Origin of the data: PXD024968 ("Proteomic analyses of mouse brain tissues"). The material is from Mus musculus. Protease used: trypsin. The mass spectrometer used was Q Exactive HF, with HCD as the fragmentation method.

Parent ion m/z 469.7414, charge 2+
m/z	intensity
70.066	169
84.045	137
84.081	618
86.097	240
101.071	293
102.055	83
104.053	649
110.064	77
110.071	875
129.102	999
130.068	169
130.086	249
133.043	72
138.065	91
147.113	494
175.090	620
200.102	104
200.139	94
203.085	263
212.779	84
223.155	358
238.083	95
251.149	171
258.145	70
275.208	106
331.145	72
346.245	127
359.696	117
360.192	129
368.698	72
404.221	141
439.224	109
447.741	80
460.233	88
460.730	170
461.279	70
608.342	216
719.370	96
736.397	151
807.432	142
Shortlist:
- MAQFDAKK [99%]
Modifications: none
Mass error: -0.9 ppm
Matched intensity: 68%
Cleavages seen: 7 of 7
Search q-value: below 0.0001
Species: Mus musculus
Stretches of unproven order: none
Peaks accounted for:
129.102  y1-H2O
104.053  immonium M
175.090  a2
84.081  immonium K-NH3
147.113  y1
101.071  immonium Q
203.085  b2
130.086  y1-NH3
608.342  y5
460.730  parent-H2O^2+
736.397  y6
807.432  y7
404.221  y7^2+
84.045  immonium Q-NH3
360.192  y6-NH3^2+
346.245  y3
359.696  y6-H2O^2+
275.208  y2
200.102  int. AQ
719.370  y6-NH3
200.139  int. AK
331.145  b3
368.698  y6^2+
461.279  y4